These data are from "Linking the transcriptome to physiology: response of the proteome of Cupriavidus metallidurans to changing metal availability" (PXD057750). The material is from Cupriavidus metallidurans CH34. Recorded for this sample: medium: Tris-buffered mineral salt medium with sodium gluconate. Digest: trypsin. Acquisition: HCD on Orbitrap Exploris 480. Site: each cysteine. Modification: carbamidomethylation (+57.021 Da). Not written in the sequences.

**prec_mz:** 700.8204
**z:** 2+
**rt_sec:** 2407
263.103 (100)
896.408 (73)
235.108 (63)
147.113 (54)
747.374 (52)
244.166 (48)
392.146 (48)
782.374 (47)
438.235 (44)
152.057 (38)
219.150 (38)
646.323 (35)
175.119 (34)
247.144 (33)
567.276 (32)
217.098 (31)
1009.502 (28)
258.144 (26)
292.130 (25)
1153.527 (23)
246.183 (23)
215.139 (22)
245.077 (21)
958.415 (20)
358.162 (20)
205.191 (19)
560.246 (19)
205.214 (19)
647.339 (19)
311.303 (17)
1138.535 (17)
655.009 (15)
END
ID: FDELNSQEYQK, 0.99
Modifications: none | Formula: C61H89N15O23 | Theoretical neutral mass: 1399.6256 Da | Precursor mass error: +0.5 ppm | Cleavages seen: 7 of 10 | Neutral mass: 1399.626 Da
Peak labels:
mz,ion
147.113,y1
235.108,a2
245.077,internal DE
258.144,y2-NH3
263.103,b2
292.130,internal YQ
358.162,internal DEL
392.146,b3
438.235,y3
567.276,y4
782.374,y6
896.408,y7
1009.502,y8
1138.535,y9